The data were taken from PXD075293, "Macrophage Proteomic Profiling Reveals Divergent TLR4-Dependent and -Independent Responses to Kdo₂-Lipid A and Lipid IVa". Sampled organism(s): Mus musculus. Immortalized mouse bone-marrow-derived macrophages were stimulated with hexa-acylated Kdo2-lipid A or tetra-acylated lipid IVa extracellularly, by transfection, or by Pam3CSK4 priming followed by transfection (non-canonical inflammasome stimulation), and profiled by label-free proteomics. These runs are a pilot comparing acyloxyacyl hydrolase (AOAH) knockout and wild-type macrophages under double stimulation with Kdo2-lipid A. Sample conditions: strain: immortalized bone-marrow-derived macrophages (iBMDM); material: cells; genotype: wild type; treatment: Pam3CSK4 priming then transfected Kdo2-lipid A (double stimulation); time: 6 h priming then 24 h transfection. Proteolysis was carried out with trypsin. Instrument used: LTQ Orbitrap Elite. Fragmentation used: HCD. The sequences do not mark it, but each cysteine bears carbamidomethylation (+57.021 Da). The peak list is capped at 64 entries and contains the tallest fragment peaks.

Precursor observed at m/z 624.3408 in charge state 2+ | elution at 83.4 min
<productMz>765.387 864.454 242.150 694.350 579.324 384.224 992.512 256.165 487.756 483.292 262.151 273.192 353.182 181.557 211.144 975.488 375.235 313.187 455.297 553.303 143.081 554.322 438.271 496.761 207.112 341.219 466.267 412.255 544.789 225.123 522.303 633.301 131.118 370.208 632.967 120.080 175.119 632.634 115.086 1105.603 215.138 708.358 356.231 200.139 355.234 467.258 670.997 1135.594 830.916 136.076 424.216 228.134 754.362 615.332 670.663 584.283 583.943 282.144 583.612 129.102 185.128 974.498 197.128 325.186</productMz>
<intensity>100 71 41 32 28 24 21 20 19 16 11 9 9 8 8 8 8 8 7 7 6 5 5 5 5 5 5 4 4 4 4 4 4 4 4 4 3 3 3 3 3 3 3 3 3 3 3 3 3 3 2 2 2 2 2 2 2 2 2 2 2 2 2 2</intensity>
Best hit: AALQVADGFISR
Conf.: very high, 99%
Mods: none
Molecular formula: C55H90N16O17
Precursor mass error: +0.0 ppm
Matched intensity: 81%
Backbone bonds with an ion: 10 of 11
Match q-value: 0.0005
Species: Mus musculus
Neutral mass: 1246.667 Da
Peptide ends: one end was not made by the enzyme
Residues whose order the peaks leave open: none
Annotated peaks: 175.119 is y1 | 262.151 is y2 | 375.235 is y3 | 522.303 is y4 | 579.324 is y5 | 694.350 is y6 | 765.387 is y7 | 864.454 is y8 | 992.512 is y9 | 496.761 is y9^2 | 1105.603 is y10 | 553.303 is y10^2 | 143.081 is b2 | 256.165 is b3 | 384.224 is b4 | 483.292 is b5 | 424.216 is y8-NH3^2 | 974.498 is y9-H2O | 975.488 is y9-NH3 | 487.756 is y9-H2O^2 | 544.789 is y10-NH3^2 | 466.267 is b5-NH3 | 115.086 is a2 | 356.231 is a4 | 455.297 is a5 | 615.332 is precursor-H2O^2 | 185.128 is int(AL) | 200.139 is int(QV-CO) | 228.134 is int(QV) | 242.150 is int(LQ) | 313.187 is int(ALQ) | 341.219 is int(LQV) | 412.255 is int(ALQV) | 120.080 is immonium F